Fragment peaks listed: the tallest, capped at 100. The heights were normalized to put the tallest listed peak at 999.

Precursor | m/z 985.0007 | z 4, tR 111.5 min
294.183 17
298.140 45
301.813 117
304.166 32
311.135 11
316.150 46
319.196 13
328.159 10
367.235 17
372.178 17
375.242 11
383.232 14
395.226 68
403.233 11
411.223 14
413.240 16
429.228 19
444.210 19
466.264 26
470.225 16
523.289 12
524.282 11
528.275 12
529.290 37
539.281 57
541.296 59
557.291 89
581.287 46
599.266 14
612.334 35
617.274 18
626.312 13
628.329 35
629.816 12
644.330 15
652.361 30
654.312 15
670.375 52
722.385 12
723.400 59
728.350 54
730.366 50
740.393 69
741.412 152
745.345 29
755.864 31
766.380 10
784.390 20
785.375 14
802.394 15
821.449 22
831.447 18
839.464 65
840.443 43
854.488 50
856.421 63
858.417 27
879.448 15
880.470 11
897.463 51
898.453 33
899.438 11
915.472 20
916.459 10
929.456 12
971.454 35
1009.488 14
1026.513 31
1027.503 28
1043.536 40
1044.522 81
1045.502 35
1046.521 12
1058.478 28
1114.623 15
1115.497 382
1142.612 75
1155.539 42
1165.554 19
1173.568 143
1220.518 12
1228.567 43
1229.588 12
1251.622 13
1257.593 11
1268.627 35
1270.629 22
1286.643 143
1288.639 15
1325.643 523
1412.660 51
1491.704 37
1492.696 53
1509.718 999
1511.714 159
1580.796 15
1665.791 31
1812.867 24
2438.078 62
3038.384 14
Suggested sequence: ESVLQSGTLEELPTITQAQVFGVPSPIGSDQFDFATK
Confidence in the match: 0.99
Other contenders: -
Modified residues: none; Theoretical neutral mass: 3935.9680 Da; Mass error: +1.4 ppm; Bond coverage: 23 of 36; From protein: Phospholipase D1 (SMACR_06126, A0A8S9A2T9); Location: 21-57; Taxon: Sordaria macrospora
Interpreted peaks:
y14 1509.718
y12 1325.643
y10 1115.497
b12 1286.643
b11 1173.568
b5 557.291
b10 1044.522
internal PSPI 395.226
y7 856.421
internal PTITQ 541.296
b5-H2O 539.281
y6 728.350
y14-NH3 1492.696
y13 1412.660
b9-H2O 897.463
b3 316.150
y5 581.287
b3-H2O 298.140
y11 1228.567
b11-H2O 1155.539
y14-H2O 1491.704
internal PTITQA 612.334
y8 971.454
b12-H2O 1268.627
b9-NH3 898.453
internal VFG 304.166
b10-H2O 1026.513
y16 1665.791
b10-NH3 1027.503
y9 1058.478
y4 466.264
y17 1812.867
b9 915.472
b8-H2O 784.390
b4 429.228
internal LEE 372.178
internal PTIT 413.240
internal PIGSD 470.225
b8 802.394
y12-H2O++ 654.312
b15-NH3 1580.796
b6 644.330
b8-NH3 785.375
b4-H2O 411.223
b6-H2O 626.312
y3 319.196
internal VFGV 403.233
internal QAQ 328.159

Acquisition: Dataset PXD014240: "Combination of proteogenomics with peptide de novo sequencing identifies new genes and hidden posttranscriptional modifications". The biological material was derived from Sordaria macrospora. Proteins were cut into peptides with trypsin.